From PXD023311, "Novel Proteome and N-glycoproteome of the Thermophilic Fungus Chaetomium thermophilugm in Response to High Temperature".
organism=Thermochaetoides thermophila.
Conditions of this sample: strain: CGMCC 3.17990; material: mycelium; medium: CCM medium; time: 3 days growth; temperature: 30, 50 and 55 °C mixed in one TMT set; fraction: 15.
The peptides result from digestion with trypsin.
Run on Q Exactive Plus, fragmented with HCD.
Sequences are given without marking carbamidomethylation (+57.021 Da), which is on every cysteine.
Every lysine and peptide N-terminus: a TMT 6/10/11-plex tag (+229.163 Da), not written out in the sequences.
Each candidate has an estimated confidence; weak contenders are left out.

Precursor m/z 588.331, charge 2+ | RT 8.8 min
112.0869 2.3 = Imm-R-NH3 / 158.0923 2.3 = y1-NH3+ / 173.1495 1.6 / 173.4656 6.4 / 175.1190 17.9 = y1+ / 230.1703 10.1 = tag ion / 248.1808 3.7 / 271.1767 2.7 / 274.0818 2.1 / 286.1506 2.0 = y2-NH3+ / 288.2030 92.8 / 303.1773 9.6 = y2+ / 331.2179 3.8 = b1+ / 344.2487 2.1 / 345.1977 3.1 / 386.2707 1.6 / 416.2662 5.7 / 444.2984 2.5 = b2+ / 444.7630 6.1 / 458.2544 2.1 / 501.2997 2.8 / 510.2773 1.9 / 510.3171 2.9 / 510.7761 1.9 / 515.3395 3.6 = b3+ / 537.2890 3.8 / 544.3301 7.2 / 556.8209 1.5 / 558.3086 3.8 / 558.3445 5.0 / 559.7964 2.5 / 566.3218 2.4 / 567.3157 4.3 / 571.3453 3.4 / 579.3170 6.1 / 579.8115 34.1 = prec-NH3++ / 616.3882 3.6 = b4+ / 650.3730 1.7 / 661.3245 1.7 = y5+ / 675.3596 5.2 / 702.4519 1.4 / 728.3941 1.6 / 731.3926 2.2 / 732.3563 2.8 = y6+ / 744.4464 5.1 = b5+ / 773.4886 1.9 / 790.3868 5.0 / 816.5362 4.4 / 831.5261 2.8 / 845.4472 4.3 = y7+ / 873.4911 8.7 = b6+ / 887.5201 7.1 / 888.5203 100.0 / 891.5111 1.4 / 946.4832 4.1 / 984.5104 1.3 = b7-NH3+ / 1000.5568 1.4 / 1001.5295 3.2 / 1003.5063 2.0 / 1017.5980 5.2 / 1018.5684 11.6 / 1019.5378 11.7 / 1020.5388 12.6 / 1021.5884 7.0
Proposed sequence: TLATQEQR (firm, 99%)
Mods: only the fixed ones
Theoretical neutral mass: 1174.6509 Da
Backbone bonds with an ion: 7 of 7
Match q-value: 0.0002
Protein match: Structural maintenance of chromosomes protein 5 (CTHT_0012550, G0S170)
Position in protein: 921-928
Protein's organism: Chaetomium thermophilum
Observed mass: 1174.647 Da